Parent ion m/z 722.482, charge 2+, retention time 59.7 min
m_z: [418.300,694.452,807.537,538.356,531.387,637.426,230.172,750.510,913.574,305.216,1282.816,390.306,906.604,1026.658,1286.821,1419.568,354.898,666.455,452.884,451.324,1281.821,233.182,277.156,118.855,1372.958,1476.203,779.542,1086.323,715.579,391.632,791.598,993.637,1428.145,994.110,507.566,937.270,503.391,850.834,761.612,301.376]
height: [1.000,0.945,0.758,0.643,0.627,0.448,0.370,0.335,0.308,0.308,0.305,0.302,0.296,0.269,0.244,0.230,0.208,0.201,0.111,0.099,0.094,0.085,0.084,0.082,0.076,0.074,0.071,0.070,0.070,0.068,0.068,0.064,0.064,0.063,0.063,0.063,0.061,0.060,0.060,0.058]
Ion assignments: 451.324 is y1 +K(tmtpro); 538.356 is y2 +S; 637.426 is y3 +V; 750.510 is y4 +L; 913.574 is y5 +Y; 1026.658 is y6 +I; 418.300 is b1 +(tmtpro)-L; 531.387 is b2 +I; 694.452 is b3 +Y; 807.537 is b4 +L; 906.604 is b5 +V; 993.637 is b6 +S; 390.306 is a1; 503.391 is a2; 666.455 is a3; 779.542 is a4; 277.156 is internal IY; 305.216 is cleaved tag
Sequence: (tmtpro)-LIYLVSK(tmtpro)
Assignment confidence: 0.99
Modifications: a TMTpro tag on the N-terminus and a TMTpro tag on K7
Chemical formula: C57[13C]14H120N10[15N]4O16
Theoretical neutral mass: 1442.9358 Da
Share of listed intensity explained: 72%
Bond coverage: 6 of 6
Measured neutral mass: 1442.949 Da
Stretches of unproven order: none

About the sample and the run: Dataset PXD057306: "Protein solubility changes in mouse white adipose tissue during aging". This one is from Mus musculus. Sample details: run type: fraction series; material: white adipose tissue; fraction: basic pH reverse phase fraction 19. Proteolysis: trypsin. Spectra were acquired by HCD fragmentation; the instrument was Q Exactive HF.